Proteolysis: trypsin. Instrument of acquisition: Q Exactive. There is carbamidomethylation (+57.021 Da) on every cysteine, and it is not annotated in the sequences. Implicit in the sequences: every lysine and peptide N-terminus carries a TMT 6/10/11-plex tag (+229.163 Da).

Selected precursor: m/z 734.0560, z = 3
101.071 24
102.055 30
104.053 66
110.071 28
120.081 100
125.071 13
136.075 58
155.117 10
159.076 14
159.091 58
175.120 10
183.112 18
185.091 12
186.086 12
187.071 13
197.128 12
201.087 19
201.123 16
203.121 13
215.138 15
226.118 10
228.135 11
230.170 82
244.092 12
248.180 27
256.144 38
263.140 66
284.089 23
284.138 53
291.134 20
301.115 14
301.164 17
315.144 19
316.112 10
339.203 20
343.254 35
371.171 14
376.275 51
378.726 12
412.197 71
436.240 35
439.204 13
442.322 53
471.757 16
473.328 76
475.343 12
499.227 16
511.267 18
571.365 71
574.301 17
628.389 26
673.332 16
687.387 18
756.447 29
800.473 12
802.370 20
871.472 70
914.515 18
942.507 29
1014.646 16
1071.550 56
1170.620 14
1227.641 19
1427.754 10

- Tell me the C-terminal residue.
  L/I (leucine or isoleucine).

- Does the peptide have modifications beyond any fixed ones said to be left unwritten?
  No, there is none to report.

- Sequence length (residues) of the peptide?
  A total of 18 residues.

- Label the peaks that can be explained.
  {"y2+ +ML": 263.14, "b1+ +I": 343.25, "b2+ +V": 442.32, "b3+ +E": 571.37, "b4+ +G": 628.39, "b5+ +Q": 756.45, "b6+ +D": 871.47, "b7+ +A": 942.51, "b8+ +E": 1071.55, "b9+ +V": 1170.62, "b10+ +G": 1227.64, "b12+ +LS": 1427.75, "a7+": 914.52, "internal GQD": 301.12, "internal DAE": 316.11, "internal SPW": 371.17, "internal PWQ": 412.20, "internal SPWQ": 499.23, "internal PWQV": 511.27, "Q immonium": 101.07, "E immonium": 102.06, "M immonium": 104.05, "W immonium": 159.09, "cleaved tag": 230.17}

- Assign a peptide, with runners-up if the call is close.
  IVEGQDAEVGLSPWQVML
ID confidence: near certain